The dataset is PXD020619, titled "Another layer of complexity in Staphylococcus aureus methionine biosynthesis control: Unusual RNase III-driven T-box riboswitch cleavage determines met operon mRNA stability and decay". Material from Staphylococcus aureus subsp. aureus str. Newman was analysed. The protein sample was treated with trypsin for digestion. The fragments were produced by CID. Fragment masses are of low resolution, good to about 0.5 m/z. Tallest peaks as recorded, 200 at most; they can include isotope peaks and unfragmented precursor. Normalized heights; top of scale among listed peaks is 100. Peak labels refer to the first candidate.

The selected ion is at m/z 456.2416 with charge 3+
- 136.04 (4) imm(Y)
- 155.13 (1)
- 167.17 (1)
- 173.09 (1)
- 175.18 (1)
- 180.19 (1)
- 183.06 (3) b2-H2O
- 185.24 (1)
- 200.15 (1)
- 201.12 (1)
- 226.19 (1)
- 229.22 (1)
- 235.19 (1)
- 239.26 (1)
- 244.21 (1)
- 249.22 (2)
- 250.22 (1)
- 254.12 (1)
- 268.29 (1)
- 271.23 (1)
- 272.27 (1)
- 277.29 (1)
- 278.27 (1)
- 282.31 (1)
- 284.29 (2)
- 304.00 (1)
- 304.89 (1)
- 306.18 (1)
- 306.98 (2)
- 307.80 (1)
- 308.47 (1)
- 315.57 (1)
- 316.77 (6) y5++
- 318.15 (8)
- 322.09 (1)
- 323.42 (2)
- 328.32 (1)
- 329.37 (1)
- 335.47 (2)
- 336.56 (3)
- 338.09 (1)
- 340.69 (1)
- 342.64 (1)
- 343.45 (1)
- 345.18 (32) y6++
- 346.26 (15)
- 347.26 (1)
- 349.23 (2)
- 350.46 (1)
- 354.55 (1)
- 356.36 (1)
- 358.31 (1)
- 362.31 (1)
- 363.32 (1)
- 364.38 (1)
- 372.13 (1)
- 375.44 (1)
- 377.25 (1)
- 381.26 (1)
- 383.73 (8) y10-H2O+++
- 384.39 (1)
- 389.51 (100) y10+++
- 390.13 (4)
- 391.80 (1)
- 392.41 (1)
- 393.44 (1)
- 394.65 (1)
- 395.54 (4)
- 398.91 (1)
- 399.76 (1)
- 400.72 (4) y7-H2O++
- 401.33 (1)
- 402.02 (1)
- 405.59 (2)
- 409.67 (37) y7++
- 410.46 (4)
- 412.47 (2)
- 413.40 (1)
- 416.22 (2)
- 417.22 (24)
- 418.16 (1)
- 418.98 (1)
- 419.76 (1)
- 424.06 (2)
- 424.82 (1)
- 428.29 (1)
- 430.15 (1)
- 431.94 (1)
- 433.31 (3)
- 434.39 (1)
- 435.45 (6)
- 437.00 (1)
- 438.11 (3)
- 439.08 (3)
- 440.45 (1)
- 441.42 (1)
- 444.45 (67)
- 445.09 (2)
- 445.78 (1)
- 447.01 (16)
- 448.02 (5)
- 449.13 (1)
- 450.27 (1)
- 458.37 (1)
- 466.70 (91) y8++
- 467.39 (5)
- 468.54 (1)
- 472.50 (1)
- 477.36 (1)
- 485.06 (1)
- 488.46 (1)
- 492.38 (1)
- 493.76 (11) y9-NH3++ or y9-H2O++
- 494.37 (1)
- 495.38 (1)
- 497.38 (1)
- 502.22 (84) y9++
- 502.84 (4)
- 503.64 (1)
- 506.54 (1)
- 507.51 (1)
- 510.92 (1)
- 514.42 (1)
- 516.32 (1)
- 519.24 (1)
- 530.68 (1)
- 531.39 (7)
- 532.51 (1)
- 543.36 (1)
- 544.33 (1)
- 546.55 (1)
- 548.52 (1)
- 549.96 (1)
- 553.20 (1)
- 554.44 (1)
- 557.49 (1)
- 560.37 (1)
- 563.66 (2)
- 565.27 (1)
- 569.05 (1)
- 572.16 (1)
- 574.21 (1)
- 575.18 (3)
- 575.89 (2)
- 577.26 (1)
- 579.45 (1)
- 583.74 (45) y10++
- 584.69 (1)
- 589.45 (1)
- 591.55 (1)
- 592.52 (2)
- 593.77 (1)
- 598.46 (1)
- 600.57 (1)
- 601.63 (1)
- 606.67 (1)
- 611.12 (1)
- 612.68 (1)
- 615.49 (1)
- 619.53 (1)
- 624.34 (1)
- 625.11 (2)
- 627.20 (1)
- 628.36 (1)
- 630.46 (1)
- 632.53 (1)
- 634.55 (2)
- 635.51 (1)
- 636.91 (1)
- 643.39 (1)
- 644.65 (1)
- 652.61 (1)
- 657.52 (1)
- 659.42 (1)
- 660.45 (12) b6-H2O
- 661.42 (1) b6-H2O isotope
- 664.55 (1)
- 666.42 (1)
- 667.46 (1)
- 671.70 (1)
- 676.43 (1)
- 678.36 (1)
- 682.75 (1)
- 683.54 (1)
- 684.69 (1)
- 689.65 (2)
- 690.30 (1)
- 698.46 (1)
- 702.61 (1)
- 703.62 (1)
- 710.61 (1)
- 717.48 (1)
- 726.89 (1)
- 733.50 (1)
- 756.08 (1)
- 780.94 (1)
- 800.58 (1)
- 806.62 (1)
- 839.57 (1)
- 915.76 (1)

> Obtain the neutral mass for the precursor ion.
Taking the proton mass 1.00728 off the m/z and then multiplying by 3 gives 1365.703 Da.

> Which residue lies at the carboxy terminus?
R = arginine.

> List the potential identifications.
EAYANEGPTLK[Label:13C(6)15N(2)]R[Label:13C(6)15N(4)] (99%)

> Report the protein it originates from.
Large ribosomal subunit protein uL22 (rplV, A6QJ87), residues 73 to 84.

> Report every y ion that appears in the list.
y5, y6, y7, y8, y9 and y10.